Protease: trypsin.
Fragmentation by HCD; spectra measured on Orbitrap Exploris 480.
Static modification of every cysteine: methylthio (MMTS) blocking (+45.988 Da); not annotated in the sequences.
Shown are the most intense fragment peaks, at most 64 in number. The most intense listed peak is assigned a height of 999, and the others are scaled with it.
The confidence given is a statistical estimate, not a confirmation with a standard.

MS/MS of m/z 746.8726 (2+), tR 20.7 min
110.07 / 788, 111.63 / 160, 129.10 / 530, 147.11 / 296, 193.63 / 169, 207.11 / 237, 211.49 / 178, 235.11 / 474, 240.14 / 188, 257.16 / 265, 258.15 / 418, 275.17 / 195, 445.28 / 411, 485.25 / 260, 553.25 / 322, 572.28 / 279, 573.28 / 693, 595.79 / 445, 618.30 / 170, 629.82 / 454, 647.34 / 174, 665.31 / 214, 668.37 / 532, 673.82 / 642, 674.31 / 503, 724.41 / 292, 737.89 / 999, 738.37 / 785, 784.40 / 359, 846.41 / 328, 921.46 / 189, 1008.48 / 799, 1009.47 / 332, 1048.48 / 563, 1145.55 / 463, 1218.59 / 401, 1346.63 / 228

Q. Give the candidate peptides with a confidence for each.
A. SFIHSHHSDGLQK 0.99

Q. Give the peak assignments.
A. 110.07 H immonium; 129.10 y1-H2O; 147.11 y1; 207.11 a2; 235.11 b2; 257.16 y2-H2O; 258.15 y2-NH3; 275.17 y2; 445.28 y4; 485.25 b4; 553.25 b10(2+); 572.28 b5; 573.28 y10(2+); 629.82 y11(2+); 647.34 y6; 665.31 b12-NH3(2+); 673.82 b12(2+); 738.37 p-NH3(2+); 784.40 y7; 846.41 b7; 921.46 y8; 1008.48 y9; 1048.48 b9; 1145.55 y10; 1218.59 b11; 1346.63 b12